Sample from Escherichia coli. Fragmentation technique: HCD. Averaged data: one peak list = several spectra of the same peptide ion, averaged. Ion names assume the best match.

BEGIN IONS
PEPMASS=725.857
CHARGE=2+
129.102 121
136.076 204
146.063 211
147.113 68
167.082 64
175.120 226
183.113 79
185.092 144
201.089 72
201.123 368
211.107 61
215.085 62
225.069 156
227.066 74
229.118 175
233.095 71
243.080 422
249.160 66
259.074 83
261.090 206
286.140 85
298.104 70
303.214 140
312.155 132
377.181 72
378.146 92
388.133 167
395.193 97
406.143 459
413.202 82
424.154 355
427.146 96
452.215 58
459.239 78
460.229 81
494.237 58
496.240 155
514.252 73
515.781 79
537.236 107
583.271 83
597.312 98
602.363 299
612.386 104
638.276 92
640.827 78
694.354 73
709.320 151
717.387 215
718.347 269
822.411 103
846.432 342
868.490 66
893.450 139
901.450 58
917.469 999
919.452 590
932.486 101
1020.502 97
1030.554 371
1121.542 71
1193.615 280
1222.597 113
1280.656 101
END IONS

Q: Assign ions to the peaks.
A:
147.11 → y1
452.22 → y3
638.28 → y5
709.32 → y6
919.45 → y8
460.23 → y8++
1020.50 → y9
1121.54 → y10
1222.60 → y11
229.12 → b2
129.10 → y1-H2O
901.45 → y8-H2O
211.11 → b2-H2O
312.16 → b3-H2O
413.20 → b4-H2O
514.25 → b5-H2O
201.12 → a2
583.27 → internal PLAADD

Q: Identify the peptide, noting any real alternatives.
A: EVTTTPLAADDW(kyn)K
Certainty: 0.99

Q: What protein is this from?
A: Adenylosuccinate synthetase (purA, P0A7D4), residues 355 to 367.

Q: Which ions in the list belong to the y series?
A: y1, y3, y5, y6, y8, y9, y10 and y11.